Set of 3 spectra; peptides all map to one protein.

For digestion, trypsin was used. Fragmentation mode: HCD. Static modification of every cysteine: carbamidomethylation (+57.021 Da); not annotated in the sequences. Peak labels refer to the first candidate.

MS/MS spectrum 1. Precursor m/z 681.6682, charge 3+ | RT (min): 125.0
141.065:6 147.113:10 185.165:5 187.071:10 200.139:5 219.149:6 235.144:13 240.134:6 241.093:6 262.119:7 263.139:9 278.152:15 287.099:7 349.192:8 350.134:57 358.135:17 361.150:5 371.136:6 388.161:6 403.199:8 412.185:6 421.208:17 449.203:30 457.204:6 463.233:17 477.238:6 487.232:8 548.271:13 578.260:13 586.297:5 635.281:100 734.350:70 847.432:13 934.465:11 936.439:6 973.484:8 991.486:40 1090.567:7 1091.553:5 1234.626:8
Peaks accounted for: {"147.11": "y1 +K", "278.15": "y2 +M", "349.19": "y3 +A", "463.23": "y4 +N", "578.26": "y5 +D", "635.28": "y6 +G", "734.35": "y7 +V", "847.43": "y8 +L", "934.47": "y9 +S", "991.49": "y10 +G", "187.07": "b2 +AD", "350.13": "b3 +Y", "449.20": "b4 +V", "548.27": "b5 +V", "973.48": "y10-H2O", "421.21": "a4", "235.14": "int(YV-CO)", "262.12": "int(FN)", "263.14": "int(YV)", "287.10": "int(GDN)", "358.14": "int(GDNA)", "477.24": "int(DYVV)"}
Assignment: ADYVVFNGSVGSLVGDNAMK
Estimated probability: 0.99

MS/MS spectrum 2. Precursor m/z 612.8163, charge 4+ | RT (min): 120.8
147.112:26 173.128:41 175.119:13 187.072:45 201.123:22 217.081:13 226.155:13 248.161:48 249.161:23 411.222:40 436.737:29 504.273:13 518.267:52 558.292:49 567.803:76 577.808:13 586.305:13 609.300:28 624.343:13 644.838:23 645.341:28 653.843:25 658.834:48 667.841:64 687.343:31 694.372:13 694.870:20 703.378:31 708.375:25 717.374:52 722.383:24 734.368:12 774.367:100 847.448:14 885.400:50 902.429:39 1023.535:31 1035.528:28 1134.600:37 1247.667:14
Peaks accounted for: {"147.11": "y1 +K", "248.16": "y2 +T", "411.22": "y3 +Y", "558.29": "y4 +F", "687.34": "y5 +E", "774.37": "y6 +S", "902.43": "y7 +Q", "187.07": "b2 +EG", "586.31": "b10^2", "667.84": "b11^2 +Y", "717.37": "b12^2 +V", "734.37": "b18^3", "885.40": "y7-NH3", "658.83": "b11-H2O^2", "708.38": "b12-H2O^2", "217.08": "int(SE)", "226.16": "int(PK)"}
Assignment: EGLPKVDREFYVLQSEFYTK
Estimated probability: 0.99

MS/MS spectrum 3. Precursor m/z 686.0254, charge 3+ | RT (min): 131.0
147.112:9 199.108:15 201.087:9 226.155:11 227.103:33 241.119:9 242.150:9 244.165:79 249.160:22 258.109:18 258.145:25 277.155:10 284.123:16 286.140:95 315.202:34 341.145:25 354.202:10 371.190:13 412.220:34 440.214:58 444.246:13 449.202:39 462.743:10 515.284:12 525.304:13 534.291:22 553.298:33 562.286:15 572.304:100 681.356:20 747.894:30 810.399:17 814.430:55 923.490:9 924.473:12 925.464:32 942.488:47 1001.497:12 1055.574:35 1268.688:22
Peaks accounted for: {"147.11": "y1 +K", "244.17": "y2 +P", "315.20": "y3 +A", "444.25": "y4 +E", "515.28": "y5 +A", "258.15": "y5^2", "572.30": "y6 +G", "814.43": "y8 +EI", "942.49": "y9 +Q", "1055.57": "y10 +I", "1268.69": "y13 +GGV", "747.89": "y15^2 +PE", "286.14": "b3 +DGI", "449.20": "b4 +Y", "562.29": "b5 +L", "1001.50": "b10", "226.16": "y2-H2O", "924.47": "y9-H2O", "925.46": "y9-NH3", "462.74": "y9-H2O^2", "534.29": "a5", "199.11": "int(PE-CO)", "201.09": "int(AE)", "227.10": "int(PE)", "242.15": "int(IQ)", "249.16": "int(IY-CO)", "258.11": "int(QE)", "277.16": "int(IY)", "284.12": "int(PEG)", "341.15": "int(PEGG)", "371.19": "int(IQE)", "440.21": "int(PEGGV)", "553.30": "int(PEGGVI)"}
Assignment: DGIYLPEGGVIQEIGAEAPK
Estimated probability: 0.99

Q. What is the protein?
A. Copper-containing nitrite reductase (B9G79_06270, A0A1Z3N6X4, Bdellovibrio bacteriovorus).

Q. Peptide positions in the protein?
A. EGLPKVDREFYVLQSEFYTK (173-192), ADYVVFNGSVGSLVGDNAMK (213-232), DGIYLPEGGVIQEIGAEAPK (335-354).

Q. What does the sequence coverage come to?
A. 13% (60 of 471 residues).